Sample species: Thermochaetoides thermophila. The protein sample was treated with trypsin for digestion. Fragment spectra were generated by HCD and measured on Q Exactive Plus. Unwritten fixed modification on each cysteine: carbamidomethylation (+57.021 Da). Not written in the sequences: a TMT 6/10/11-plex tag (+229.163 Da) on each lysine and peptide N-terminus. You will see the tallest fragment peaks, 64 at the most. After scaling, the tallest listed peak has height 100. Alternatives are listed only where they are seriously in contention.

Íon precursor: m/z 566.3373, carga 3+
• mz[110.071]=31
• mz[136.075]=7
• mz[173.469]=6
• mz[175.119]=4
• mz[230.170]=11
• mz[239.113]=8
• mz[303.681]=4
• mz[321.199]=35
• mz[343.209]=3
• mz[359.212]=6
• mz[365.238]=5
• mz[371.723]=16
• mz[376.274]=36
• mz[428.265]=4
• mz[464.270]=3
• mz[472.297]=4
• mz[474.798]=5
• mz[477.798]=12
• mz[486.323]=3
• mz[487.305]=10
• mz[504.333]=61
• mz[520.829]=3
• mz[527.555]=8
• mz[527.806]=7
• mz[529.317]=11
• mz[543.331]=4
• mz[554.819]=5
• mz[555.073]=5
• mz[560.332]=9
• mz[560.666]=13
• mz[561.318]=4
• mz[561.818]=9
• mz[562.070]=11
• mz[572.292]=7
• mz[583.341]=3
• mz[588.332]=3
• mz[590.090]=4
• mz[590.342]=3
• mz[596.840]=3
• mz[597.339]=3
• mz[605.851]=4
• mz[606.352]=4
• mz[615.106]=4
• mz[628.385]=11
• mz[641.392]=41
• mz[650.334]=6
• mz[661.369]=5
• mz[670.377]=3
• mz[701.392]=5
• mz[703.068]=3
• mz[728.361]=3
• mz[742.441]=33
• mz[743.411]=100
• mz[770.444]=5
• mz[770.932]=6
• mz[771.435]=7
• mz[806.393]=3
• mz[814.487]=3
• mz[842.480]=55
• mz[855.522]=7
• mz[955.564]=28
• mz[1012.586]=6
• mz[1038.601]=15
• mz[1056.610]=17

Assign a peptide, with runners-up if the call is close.
1. ELGVDVLTHQK - very high

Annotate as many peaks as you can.
376.274 y1+; 504.333 y2+; 641.392 y3+; 321.199 y3++; 742.441 y4+; 371.723 y4++; 855.522 y5+; 428.265 y5++; 477.798 y6++; 359.212 b1+; 472.297 b2+; 529.317 b3+; 628.385 b4+; 743.411 b5+; 842.480 b6+; 955.564 b7+; 1056.610 b8+; 597.339 b9++; 661.369 b10++; 486.323 y2-H2O+; 487.305 y2-NH3+; 1038.601 b8-H2O+; 588.332 b9-H2O++; 814.487 a6+; 560.332 precursor-H2O+++; 560.666 precursor-NH3+++; 239.113 internal TH; 110.071 imm. H; 230.170 tag ion

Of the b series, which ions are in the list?
b1, b2, b3, b4, b5, b6, b7, b8, b9 and b10.